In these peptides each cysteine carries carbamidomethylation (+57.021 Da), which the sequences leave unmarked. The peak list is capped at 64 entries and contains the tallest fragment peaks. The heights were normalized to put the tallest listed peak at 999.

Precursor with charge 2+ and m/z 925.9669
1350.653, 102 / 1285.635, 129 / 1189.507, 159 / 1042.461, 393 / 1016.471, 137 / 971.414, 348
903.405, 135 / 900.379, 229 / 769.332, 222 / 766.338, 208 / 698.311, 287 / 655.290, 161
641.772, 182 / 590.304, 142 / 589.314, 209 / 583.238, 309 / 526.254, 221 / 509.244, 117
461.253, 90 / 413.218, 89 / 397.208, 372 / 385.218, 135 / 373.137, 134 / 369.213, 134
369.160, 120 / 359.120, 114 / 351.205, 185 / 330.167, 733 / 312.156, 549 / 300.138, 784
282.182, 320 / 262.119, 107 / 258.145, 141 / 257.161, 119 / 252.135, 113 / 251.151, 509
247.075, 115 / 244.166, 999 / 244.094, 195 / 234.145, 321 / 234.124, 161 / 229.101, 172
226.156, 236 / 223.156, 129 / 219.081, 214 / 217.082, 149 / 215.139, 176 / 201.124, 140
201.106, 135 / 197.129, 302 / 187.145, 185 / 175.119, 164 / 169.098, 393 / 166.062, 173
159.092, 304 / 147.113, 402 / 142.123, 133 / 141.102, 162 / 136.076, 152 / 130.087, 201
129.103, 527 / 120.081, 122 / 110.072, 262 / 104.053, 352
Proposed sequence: LHGDDEVHLYTDLVPK [90%]
Molecular formula: C83H127N21O27
Calculated monoisotopic mass: 1849.9210 Da
Mass error: -1.0 ppm
Intensity explained: 35%
Bond coverage: 6 of 15
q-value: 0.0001
Source protein: Arginase (aga-1, P33280)
Taxon: Neurospora crassa
Neutral mass: 1849.919 Da
Residues whose order the peaks leave open: L1-H2, G3-V7, L9-D12, L13-V14
Interpreted peaks: 147.11: y1+, 244.17: y2+, 251.15: b2+, 766.34: b7+, 903.41: b8+, 698.31: b12++, 129.10: y1-H2O+, 130.09: y1-NH3+, 226.16: y2-H2O+, 223.16: a2+, 312.16: int. TDL-H2O, 330.17: int. TDL, 110.07: immonium H, 136.08: immonium Y

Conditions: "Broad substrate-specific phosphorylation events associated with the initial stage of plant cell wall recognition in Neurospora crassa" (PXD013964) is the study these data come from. Sample organism: Neurospora crassa. The protease here was trypsin. Run on Q Exactive.